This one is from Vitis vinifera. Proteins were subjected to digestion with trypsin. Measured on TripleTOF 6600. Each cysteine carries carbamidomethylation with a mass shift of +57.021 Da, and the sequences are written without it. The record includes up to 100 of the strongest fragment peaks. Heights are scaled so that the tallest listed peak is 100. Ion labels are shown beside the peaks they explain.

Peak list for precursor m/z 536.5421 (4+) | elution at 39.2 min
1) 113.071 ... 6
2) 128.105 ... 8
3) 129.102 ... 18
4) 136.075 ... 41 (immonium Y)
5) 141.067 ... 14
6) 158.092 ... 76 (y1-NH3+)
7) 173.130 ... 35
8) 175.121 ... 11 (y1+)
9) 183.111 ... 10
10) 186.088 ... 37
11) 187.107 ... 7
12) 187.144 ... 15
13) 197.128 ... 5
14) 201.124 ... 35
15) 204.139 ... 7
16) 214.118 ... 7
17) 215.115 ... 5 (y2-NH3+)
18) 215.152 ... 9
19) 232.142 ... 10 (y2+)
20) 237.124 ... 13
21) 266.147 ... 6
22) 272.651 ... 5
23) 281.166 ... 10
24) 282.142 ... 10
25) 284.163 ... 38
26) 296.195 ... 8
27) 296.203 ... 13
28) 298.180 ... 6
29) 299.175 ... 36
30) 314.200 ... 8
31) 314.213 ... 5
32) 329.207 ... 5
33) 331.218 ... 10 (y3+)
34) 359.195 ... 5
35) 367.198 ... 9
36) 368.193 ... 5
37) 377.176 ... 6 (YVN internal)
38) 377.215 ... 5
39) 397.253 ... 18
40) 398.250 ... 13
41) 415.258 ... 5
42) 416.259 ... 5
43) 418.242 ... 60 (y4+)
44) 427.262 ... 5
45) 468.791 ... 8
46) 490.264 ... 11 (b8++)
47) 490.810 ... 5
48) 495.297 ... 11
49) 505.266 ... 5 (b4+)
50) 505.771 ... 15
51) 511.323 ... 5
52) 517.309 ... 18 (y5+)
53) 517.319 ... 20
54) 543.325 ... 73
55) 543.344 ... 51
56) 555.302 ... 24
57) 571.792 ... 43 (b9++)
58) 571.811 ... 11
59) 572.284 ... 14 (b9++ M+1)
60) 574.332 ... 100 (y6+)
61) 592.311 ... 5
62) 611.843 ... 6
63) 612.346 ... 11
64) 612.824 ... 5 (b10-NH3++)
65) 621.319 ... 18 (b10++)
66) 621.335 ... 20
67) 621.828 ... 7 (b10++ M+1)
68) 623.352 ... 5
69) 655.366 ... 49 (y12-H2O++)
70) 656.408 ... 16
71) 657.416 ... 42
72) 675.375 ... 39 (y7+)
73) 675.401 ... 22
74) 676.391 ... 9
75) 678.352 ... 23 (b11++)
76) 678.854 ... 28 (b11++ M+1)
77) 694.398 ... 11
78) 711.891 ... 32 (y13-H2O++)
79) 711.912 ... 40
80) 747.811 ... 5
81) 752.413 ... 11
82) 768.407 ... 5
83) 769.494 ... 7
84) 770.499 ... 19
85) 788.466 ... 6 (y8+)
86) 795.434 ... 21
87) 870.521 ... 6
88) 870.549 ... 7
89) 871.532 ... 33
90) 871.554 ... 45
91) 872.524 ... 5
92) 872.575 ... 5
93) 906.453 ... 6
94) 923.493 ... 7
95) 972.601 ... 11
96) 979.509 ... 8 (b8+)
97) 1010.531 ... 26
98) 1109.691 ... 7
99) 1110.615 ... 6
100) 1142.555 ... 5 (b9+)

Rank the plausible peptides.
NPHRPTLYYVNLTGVSVGR, near certain, 99%
Likely co-fragmented peptide: NALSLVSQTAQKYGK, charge 3, m/z 536.63; its peaks: b2+ 186.088, b3+ 299.175, y3+ 367.198, y4+ 495.297, y5+ 623.352, y6+ 694.398, y7+ 795.434, y8+ 923.493, y9+ 1010.531